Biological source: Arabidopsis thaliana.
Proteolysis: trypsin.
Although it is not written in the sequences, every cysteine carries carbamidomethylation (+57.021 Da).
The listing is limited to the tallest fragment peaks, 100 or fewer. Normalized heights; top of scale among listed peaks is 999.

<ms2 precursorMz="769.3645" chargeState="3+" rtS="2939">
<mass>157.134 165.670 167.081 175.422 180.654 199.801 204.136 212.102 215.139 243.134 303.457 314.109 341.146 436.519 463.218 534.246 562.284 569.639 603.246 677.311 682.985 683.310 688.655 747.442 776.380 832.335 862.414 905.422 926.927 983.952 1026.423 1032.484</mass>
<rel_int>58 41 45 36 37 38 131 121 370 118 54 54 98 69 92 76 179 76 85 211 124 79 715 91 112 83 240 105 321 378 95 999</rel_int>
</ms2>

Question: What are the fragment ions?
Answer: y2 +GK (204.14), y5 +GSD (463.22), y6 +V (562.28), y7 +D (677.31), y8 +V (776.38), y9 +E (905.42), y15²⁺ (862.41), y16²⁺ +E (926.93), y17²⁺ +N (983.95), y18²⁺ +P (1032.48), y18³⁺ (688.66), b2 +LE (243.13), a2 (215.14), internal-PN (212.10), internal-EPN (341.15), internal-PNEFD (603.25)

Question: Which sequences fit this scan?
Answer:
1. LEPNEFDEWIKEVDVGSDGK [confident]